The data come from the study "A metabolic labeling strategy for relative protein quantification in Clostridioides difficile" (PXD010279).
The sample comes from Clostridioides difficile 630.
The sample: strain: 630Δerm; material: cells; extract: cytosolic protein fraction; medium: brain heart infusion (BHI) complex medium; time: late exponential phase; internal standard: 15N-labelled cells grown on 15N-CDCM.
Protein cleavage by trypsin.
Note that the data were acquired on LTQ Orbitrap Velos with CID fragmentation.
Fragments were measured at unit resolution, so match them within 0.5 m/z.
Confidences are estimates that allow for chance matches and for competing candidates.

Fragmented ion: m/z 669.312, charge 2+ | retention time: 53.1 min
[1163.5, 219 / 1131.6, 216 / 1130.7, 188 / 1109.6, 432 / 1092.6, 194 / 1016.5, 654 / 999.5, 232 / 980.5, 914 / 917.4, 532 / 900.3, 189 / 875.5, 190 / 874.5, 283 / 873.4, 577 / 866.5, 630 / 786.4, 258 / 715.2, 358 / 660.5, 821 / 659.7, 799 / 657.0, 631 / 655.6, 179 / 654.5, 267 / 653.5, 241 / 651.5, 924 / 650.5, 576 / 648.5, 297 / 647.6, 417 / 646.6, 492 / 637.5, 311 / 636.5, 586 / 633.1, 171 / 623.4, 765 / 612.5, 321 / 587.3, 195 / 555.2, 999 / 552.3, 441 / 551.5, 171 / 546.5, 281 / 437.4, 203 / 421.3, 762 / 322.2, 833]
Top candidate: DIENN(+0.98)QAMVFR (good, 90%); or DIEN(+0.98)NQAMVFR (speculative, 5%)
The doubt is over which residue is modified.
Modifications: deamidation on N5 | Chemical formula: C56H88N16O20S | Bond coverage: 9 of 10 | Neutral mass: 1336.609 Da | Order not fixed by the main ion series: D1-I2
Peak identities (best match): 322.2 (y2+ +FR), 421.3 (y3+ +V), 552.3 (y4+ +M), 623.4 (y5+ +A), 866.5 (y7+ +N(+0.98)Q), 980.5 (y8+ +N), 1109.6 (y9+ +E), 555.2 (y9++), 587.3 (b5+), 715.2 (b6+ +Q), 786.4 (b7+ +A), 917.4 (b8+ +M), 1016.5 (b9+ +V), 1163.5 (b10+ +F), 1092.6 (y9-NH3+), 546.5 (y9-H2O++), 900.3 (b8-NH3+), 999.5 (b9-NH3+), 660.5 (prec-H2O++)